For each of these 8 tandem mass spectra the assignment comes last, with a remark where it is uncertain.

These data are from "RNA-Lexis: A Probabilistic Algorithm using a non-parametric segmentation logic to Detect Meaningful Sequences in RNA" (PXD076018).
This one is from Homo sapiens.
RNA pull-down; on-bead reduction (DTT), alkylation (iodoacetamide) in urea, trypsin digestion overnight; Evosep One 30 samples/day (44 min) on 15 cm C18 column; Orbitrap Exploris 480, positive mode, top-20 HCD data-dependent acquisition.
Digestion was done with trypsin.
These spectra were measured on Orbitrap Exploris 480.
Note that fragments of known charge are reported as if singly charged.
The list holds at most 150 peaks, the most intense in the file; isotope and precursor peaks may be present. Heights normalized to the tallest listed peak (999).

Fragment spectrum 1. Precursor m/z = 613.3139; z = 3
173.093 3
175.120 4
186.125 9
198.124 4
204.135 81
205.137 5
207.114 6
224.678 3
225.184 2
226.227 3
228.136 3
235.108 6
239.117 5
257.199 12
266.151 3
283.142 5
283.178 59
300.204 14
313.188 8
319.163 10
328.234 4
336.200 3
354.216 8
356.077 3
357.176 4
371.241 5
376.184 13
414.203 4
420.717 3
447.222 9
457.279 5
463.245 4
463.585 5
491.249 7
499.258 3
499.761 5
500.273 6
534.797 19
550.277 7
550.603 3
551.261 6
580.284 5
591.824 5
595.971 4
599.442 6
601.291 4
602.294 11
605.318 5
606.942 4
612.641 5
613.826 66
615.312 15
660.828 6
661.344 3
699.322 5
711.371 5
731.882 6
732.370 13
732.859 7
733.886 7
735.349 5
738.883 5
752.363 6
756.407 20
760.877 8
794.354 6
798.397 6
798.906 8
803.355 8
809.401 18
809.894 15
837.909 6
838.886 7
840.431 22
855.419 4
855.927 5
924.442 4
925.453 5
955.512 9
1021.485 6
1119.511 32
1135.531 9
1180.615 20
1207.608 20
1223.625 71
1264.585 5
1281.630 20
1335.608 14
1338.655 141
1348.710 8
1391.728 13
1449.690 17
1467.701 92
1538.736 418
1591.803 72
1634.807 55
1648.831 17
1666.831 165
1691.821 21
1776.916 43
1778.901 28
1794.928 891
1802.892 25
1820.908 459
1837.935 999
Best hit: [Carbamyl]-KKAEGGGGGGRPGAPAAGDGK
Estimated confidence: leaning
Also possible: K[Carbamyl]KAEGGGGGGRPGAPAAGDGK (doubtful); KK[Carbamyl]AEGGGGGGRPGAPAAGDGK (doubtful)
From protein: Heterogeneous nuclear ribonucleoprotein U (HNRNPU, Q00839)
Observed mass: 1836.920 Da
Ion assignments, taking the likeliest candidate: p+ 1837.935, y19+ 1538.736, y20+ 1666.831, y17+ 1338.655, y18+ 1467.701, y2+ 204.135, b14+ 1223.625, b2-NH3+ 283.178, b19+ 1634.807, y10+ 840.431, b20+ 1691.821, y16+ 1281.630, y18-H2O+ 1449.690, y20-H2O+ 1648.831, y7+ 615.312, b2+ 300.204, y4+ 376.184, b16+ 1391.728, y3+ 319.163, b3++ 186.125, y5+ 447.222, b3-NH3+ 354.216, b11-NH3++ 491.249, y17-H2O++ 660.828, b20-NH3++ 837.909, b17++ 731.882, b3+ 371.241, y2+ isotope 205.137, b11++ 499.761, y10++ 420.717

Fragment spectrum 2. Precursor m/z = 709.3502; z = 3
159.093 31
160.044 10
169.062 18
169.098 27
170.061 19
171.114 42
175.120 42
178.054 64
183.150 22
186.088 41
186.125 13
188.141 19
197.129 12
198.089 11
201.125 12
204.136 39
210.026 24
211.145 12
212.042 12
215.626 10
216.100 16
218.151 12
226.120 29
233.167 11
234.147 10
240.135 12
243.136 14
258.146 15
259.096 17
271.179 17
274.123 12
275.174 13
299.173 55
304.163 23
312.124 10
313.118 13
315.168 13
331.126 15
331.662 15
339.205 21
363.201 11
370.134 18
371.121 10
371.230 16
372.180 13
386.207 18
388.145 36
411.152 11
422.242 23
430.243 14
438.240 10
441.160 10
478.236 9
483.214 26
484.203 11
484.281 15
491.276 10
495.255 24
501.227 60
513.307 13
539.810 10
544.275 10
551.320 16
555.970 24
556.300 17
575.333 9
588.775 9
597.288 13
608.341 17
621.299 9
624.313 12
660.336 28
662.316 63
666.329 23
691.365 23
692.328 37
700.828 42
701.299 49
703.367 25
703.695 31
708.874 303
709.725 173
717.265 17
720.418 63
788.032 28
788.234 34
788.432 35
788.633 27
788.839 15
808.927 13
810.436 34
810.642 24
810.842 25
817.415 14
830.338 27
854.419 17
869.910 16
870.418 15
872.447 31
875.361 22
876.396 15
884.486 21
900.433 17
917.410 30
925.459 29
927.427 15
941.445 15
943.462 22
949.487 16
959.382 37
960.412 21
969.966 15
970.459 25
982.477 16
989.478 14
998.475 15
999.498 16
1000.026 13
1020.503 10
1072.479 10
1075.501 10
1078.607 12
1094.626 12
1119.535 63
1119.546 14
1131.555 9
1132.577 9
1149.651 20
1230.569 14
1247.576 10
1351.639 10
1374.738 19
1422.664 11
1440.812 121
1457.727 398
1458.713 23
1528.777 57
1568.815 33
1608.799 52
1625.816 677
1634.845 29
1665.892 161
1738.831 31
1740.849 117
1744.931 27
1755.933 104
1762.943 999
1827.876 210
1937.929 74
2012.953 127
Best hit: no peptide assigned
Observed mass: 2125.029 Da

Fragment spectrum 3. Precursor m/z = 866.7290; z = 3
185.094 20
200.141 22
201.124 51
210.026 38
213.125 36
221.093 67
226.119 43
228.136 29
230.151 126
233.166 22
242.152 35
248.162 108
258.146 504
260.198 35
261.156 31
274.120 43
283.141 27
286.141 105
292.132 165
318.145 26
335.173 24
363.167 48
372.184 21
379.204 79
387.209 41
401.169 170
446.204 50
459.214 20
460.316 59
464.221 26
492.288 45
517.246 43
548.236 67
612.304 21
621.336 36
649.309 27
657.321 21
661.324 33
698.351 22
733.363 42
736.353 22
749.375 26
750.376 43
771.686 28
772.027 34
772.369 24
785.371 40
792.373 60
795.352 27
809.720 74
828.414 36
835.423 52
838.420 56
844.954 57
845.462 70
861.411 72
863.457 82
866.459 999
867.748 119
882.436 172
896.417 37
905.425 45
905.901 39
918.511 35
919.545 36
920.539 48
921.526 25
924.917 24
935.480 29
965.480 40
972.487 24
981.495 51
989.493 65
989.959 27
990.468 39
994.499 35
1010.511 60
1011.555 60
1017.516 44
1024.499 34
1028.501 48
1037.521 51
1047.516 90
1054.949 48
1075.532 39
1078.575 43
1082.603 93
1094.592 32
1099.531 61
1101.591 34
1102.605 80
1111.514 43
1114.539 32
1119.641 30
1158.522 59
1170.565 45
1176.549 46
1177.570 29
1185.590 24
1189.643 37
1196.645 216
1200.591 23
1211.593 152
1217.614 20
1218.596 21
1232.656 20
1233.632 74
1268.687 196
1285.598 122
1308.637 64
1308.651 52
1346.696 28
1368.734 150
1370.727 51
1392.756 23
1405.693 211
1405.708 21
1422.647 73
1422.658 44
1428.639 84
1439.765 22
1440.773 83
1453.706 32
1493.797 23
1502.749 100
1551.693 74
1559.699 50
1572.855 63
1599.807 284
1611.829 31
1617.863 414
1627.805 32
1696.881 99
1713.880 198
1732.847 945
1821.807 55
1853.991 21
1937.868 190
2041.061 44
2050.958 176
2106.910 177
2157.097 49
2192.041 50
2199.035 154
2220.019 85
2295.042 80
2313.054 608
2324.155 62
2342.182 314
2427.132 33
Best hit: [Carbamidomethyl]-DIDFLKEEEHDC[Carbamidomethyl]FLEEIMTK
Estimated confidence: leaning
Also possible: D[Carbamidomethyl]IDFLKEEEHDC[Carbamidomethyl]FLEEIMTK (doubtful)
Observed mass: 2597.165 Da
Ion assignments, taking the likeliest candidate: y18+ 2313.054, a2+ 258.146, y15+ 1937.868, b16+ 2106.910, y16+ 2050.958, b3+ 401.169, y2-H2O+ 230.151, y10+ 1285.598, y2+ 248.162, b2+ 286.141, b11+ 1428.639, y7+ 863.457, y18-H2O+ 2295.042, y3+ 379.204, y12+ 1551.693, y11+ 1422.647, b4+ 548.236, b9+ 1176.549, y9+ 1170.565, y4+ 492.288, y6+ 750.376, y5+ 621.336, y18+++ isotope 772.027, b5+ 661.324, y18+++ 771.686, b14++ 924.917

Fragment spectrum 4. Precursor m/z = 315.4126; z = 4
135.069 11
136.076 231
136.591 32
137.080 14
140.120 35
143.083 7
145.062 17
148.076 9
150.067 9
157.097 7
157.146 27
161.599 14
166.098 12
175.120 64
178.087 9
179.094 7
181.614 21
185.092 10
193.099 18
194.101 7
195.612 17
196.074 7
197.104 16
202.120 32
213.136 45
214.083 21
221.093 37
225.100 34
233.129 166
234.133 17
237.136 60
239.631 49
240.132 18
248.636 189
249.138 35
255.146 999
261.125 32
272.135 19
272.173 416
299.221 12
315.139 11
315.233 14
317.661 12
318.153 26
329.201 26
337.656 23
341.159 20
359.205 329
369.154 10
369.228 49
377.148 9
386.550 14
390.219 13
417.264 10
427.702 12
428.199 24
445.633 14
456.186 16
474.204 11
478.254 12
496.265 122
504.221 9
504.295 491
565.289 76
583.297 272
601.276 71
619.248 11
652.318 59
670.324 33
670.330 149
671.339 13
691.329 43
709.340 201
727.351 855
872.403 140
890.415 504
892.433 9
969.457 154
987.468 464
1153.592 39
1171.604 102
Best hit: SR[Dimethyl]PYGSSHSPR
Estimated confidence: fairly confident
Theoretical neutral mass: 1257.6214 Da
From protein: M-phase-specific PLK1-interacting protein (MPLKIP, Q8TAP9)
Observed mass: 1257.621 Da
Ion assignments: b2-NH3+ 255.146, y7+ 727.351, y8+ 890.415, b9+ 987.468, b2+ 272.173, y3+ 359.205, y5+ 583.297, Y immonium 136.076, y7-H2O+ 709.340, y4++ 248.636, PY-CO internal 233.129, b9-H2O+ 969.457, y8-H2O+ 872.403, y4+ 496.265, y10+ 1171.604, y5-H2O+ 565.289, y1+ 175.120, y6-H2O+ 652.318, y4-H2O++ 239.631, b3+ 369.228, y10-H2O+ 1153.592, YG internal 221.093, y4++ isotope 249.138, SH internal 225.100, y6+ 670.324, b2++ 136.591, PY internal 261.125, y4-H2O++ isotope 240.132, YG-CO internal 193.099, PY-CO internal isotope 234.133, GS internal 145.062, SH-CO internal 197.104, Y immonium isotope 137.080, y4-H2O+ 478.254, GSSH internal 369.154, SP internal 185.092, SP-CO internal 157.097

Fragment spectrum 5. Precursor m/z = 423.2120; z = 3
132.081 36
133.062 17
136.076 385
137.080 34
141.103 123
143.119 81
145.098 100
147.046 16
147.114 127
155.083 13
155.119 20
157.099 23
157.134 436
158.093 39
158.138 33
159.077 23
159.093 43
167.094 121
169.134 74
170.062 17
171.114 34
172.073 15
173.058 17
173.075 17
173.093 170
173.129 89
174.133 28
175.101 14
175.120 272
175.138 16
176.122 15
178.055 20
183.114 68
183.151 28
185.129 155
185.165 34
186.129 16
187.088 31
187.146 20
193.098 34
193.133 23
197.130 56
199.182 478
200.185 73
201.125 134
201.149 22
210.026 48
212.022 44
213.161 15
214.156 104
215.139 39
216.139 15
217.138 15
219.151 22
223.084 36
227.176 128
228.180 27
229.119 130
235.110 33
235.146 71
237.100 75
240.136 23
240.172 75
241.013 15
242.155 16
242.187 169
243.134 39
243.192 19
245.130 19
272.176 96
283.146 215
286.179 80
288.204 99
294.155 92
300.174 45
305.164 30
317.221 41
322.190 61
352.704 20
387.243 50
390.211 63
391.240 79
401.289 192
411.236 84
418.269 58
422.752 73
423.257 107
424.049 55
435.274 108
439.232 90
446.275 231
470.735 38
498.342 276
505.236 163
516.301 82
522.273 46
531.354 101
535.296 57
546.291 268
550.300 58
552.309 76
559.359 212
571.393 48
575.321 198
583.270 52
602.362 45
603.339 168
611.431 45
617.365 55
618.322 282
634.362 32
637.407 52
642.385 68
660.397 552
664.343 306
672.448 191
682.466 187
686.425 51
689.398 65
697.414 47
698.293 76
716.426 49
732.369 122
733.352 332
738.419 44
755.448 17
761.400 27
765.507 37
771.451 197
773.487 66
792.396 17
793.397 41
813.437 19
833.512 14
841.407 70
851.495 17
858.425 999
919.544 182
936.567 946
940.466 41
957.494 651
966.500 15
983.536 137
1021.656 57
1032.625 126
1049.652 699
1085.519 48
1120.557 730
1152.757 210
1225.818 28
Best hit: FYVH[Carbamidomethyl]NDIFR
Estimated confidence: fairly confident
Theoretical neutral mass: 1266.6146 Da
From protein: Ras GTPase-activating protein-binding protein 1 (G3BP1, Q13283)
Observed mass: 1266.614 Da
Ion assignments: y6+ 858.425, y8+ 1120.557, y7+ 957.494, Y immonium 136.076, y5+ 664.343, y1+ 175.120, a2+ 283.146, y3+ 435.274, y6-NH3+ 841.407, y2+ 322.190, y4+ 550.300, y7-NH3+ 940.466, y1-NH3+ 158.093, y7-NH3++ 470.735, Y immonium isotope 137.080, y2-NH3+ 305.164, y1+ isotope 176.122

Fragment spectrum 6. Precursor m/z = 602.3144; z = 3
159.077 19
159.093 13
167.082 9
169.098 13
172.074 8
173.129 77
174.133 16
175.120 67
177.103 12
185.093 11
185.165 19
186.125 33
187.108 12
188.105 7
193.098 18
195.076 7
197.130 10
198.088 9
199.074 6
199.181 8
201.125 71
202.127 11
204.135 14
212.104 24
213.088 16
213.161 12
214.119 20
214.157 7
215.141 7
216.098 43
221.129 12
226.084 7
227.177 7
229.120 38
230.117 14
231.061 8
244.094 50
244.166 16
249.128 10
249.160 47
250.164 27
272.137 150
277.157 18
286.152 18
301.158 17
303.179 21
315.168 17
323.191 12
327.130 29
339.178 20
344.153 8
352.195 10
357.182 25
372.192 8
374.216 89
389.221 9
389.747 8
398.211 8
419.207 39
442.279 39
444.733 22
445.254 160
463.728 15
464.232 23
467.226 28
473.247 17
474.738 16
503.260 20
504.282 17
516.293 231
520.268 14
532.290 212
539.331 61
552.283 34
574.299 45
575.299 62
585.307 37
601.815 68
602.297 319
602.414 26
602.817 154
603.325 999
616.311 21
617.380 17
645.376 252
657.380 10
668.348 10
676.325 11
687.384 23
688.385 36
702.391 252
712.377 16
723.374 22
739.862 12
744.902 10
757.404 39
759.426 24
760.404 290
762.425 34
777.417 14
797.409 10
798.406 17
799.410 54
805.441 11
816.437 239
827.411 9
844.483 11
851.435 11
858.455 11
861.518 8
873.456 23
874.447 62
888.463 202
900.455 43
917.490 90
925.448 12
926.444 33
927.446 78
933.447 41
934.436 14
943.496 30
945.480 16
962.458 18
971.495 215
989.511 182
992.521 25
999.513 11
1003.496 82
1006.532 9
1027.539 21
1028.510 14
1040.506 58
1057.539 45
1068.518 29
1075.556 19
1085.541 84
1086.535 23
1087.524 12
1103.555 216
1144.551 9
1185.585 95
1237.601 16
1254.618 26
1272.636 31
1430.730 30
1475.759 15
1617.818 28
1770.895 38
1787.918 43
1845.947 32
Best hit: RN[Deamidated]FILDQTNVSAAAQR
Estimated confidence: fairly confident
Theoretical neutral mass: 1803.9228 Da
From protein: Heterogeneous nuclear ribonucleoprotein U (HNRNPU, Q00839)
Observed mass: 1803.921 Da
Ion assignments: b6+ 760.404, b5+ 645.376, y7+ 702.391, y8+ 816.437, y5+ 516.293, b9+ 1103.555, b8-H2O+ 971.495, b4+ 532.290, b7+ 888.463, b8+ 989.511, y4+ 445.254, b2+ 272.137, y9+ 917.490, y3+ 374.216, b9-H2O+ 1085.541, LD-CO internal 201.125, y1+ 175.120, y8-NH3+ 799.410, DQ internal 244.094, y9-NH3+ 900.455, TN internal 216.098, b3+ 419.207, LD internal 229.120, b9++ 552.283, NV-CO internal 186.125, b11-NH3+ 1272.636, QT-H2O internal 212.104, b9-H2O+ isotope 1086.535, b7++ 444.733, y10-H2O+ 1027.539, y2+ 303.179, NV internal 214.119, SA internal 159.077, a9+ 1075.556, y2-NH3+ 286.152, a5+ 617.380, TNV internal 315.168, y10-NH3+ 1028.510, QT internal 230.117, VS-H2O internal 169.098, b5++ 323.191, VS internal 187.108, LD-CO internal isotope 202.127, TN-H2O internal 198.088, IL-CO internal 199.181, b6-NH3++ 372.192, TN-CO internal 188.105, IL internal 227.177

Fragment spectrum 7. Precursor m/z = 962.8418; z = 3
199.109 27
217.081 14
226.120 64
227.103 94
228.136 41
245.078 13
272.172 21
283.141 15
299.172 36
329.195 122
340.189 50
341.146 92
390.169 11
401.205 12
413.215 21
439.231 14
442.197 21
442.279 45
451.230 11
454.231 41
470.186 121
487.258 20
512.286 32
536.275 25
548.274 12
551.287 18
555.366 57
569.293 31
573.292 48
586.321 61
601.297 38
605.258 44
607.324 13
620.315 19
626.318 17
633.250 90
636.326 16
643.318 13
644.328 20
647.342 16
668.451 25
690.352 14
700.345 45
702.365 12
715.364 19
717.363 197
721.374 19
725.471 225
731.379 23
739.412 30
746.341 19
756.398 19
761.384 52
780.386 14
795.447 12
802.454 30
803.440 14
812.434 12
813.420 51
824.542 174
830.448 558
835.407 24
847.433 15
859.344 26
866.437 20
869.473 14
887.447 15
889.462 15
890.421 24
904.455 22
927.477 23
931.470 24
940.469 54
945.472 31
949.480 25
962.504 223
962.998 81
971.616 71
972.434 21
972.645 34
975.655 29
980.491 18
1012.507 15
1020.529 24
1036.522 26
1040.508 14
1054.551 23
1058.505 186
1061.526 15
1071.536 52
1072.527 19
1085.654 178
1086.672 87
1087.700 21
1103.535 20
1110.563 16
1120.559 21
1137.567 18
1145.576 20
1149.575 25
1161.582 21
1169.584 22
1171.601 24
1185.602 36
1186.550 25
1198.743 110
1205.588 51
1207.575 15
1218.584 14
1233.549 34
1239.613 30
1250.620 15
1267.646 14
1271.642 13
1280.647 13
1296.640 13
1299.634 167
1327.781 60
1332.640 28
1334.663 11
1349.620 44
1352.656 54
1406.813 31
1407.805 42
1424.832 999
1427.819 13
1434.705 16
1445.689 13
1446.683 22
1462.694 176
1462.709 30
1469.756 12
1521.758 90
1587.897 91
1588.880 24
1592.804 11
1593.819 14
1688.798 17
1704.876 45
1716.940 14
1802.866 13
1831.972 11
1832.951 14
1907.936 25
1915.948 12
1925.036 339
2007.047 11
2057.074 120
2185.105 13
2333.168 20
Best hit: [Carbamidomethyl]-VSDKVMIPQDEYPEINFVGLLIGPR
Estimated confidence: leaning
Observed mass: 2885.504 Da
Ion assignments: y13+ 1424.832, b7+ 830.448, y7+ 725.471, b6+ 717.363, y10+ 1085.654, b12+ 1462.694, y8+ 824.542, b11+ 1299.634, y3+ 329.195, y18+ 2057.074, y11+ 1198.743, PE internal 227.103, b3-H2O+ 341.146, y14+ 1587.897, y9+ 971.616, b2-H2O+ 226.120, b5+ 586.321, y12+ 1327.781, y5+ 555.366, b7-NH3+ 813.420, PEI internal 340.189, b6-NH3+ 700.345, y4+ 442.279, y13-NH3+ 1407.805, IPQD internal 454.231, IN internal 228.136, y13-H2O+ 1406.813, b5-NH3+ 569.293, a7+ 802.454, PE-CO internal 199.109, y6+ 668.451, y18-NH3++ 1020.529, b12-NH3+ isotope 1446.683, y2+ 272.172, b4+ 487.258, b14+ 1688.798, a12+ 1434.705, b13++ 780.386, y15+ 1716.940, DE-CO internal 217.081, b12-NH3+ 1445.689, DE internal 245.078, a11+ 1271.642, b7-H2O+ 812.434, b16+ 1915.948, y16+ 1831.972, EYP internal 390.169

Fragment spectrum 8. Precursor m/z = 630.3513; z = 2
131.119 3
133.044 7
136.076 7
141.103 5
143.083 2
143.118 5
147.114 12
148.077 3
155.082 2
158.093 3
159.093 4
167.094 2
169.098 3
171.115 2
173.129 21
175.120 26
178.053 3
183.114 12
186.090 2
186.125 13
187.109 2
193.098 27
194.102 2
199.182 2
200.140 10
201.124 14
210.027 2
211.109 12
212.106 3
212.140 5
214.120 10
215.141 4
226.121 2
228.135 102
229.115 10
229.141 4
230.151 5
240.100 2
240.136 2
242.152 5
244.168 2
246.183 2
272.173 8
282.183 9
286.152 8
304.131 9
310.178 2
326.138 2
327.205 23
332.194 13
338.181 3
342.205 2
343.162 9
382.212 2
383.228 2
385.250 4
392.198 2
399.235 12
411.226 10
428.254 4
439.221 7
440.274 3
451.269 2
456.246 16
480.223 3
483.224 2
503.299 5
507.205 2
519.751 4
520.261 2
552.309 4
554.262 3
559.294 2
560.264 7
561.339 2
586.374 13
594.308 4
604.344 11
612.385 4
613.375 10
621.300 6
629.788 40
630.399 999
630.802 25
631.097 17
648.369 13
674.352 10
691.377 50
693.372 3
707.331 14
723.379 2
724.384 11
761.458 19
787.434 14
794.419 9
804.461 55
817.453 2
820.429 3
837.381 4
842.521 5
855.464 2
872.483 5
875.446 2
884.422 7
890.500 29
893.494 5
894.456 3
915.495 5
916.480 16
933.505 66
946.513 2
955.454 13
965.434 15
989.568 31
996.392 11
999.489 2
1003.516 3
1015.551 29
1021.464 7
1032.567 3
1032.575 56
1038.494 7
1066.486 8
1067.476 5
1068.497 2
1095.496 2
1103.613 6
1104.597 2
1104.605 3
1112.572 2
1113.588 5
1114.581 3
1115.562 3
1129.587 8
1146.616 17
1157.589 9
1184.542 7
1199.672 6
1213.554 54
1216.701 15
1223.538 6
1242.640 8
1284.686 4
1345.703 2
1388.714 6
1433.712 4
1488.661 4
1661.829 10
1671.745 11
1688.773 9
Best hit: INVELSTK[Carbamyl]GQK
Estimated confidence: fairly confident
Theoretical neutral mass: 1258.6881 Da
From protein: RNA-binding protein 14 (RBM14, Q96PK6)
Observed mass: 1258.688 Da
Ion assignments: b2+ 228.135, y8+ 933.505, y9+ 1032.575, y7+ 804.461, y6+ 691.377, y9-NH3+ 1015.551, b3+ 327.205, LS-CO internal 173.129, y10+ 1146.616, y8-NH3+ 916.480, b4+ 456.246, LS internal 201.124, y7-NH3+ 787.434, y3+ 332.194, NV-CO internal 186.125, b2-NH3+ 211.109, LS-H2O internal 183.114, y1+ 147.114, y5+ 604.344, y6-NH3+ 674.352, a2+ 200.140, NV internal 214.120, NVE internal 343.162, y10-NH3+ 1129.587, b4-NH3+ 439.221, y4+ 503.299, y8-H2O+ 915.495, b10+ 1113.588, a4+ 428.254, b5-NH3+ 552.309, b2+ isotope 229.141, VEL internal 342.205, b3-NH3+ 310.178